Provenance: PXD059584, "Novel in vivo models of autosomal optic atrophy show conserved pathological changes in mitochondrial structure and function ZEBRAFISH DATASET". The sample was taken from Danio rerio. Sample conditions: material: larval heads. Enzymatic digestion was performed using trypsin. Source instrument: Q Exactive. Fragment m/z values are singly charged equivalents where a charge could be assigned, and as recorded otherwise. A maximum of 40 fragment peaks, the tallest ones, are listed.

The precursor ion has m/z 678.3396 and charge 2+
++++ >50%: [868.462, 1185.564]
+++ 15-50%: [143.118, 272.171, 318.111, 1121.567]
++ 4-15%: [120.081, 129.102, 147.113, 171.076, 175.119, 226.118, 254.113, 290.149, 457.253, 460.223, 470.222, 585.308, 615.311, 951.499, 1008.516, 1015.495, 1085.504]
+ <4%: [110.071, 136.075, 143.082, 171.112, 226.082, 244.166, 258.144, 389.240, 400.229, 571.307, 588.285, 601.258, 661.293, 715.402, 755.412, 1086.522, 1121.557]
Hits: {"GIP[Oxidation]GM[Oxidation]P[Oxidation]GIQGPAGR": "75%"}
Measured neutral mass: 1354.665 Da
Peak assignments: [(143.082, "int P[Oxidation]G-CO"), (143.118, "a2"), (171.076, "int P[Oxidation]G"), (171.112, "b2"), (175.119, "y1"), (226.118, "int GPA"), (318.111, "int P[Oxidation]GM[Oxidation]"), (400.229, "y4"), (457.253, "y5"), (585.308, "y6"), (601.258, "b6"), (755.412, "y8"), (868.462, "y9"), (951.499, "y10-CH4SO"), (1008.516, "y11-CH4SO"), (1015.495, "y10"), (1121.567, "y12-CH4SO"), (1185.564, "y12")]